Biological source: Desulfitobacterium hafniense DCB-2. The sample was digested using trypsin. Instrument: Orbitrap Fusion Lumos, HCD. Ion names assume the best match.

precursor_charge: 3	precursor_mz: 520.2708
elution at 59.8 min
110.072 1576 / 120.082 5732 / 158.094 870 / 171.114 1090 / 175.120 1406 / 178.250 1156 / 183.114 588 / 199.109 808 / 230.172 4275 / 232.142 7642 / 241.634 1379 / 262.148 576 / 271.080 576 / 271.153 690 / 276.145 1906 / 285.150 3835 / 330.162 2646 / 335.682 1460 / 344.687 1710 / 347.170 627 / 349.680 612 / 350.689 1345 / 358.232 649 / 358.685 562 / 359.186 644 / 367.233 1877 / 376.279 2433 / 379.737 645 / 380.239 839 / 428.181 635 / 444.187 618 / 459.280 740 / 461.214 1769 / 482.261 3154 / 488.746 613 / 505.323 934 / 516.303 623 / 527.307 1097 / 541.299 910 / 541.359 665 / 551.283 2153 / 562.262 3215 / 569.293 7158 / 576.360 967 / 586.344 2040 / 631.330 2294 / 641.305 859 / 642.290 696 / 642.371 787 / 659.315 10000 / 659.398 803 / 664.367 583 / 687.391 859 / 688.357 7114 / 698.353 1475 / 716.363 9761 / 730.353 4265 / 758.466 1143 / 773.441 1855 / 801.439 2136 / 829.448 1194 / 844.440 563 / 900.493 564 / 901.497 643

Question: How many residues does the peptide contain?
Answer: Residue count: 12.

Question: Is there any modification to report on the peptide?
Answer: Yes, a TMT 6/10/11-plex tag on the N-terminus.

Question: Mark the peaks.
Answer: 110.07 Imm-H, 120.08 Imm-F, 158.09 y1-NH3, 171.11 internal PT-CO, 175.12 y1, 199.11 internal PT, 230.17 cleaved tag, 232.14 y2, 241.63 b2^2, 276.15 b3-H2O^2, 285.15 b3^2, 330.16 y6^2, 347.17 y3, 349.68 b4-H2O^2, 358.69 b4^2, 367.23 b1, 428.18 internal PTND, 444.19 y4-NH3, 461.21 y4, 482.26 b2, 541.30 a3, 551.28 b3-H2O, 562.26 y5, 569.29 b3, 641.31 y6-H2O, 642.29 y6-NH3, 659.32 y6, 698.35 b4-H2O, 716.36 b4, 730.35 y7, 829.45 b5, 900.49 b6, 901.50 b6 13C

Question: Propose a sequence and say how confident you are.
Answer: [TMT6plex]-HDSFIAPTNDGR, almost certain

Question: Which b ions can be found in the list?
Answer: b1, b2, b3, b4, b5 and b6.

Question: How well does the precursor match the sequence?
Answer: The mass error is +10.7 ppm, as the calculated m/z is 520.2652.

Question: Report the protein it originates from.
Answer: Glutamine synthetase catalytic region (Dhaf_0922, B8FY98), residues 75 to 86.

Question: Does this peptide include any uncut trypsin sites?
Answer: There are none.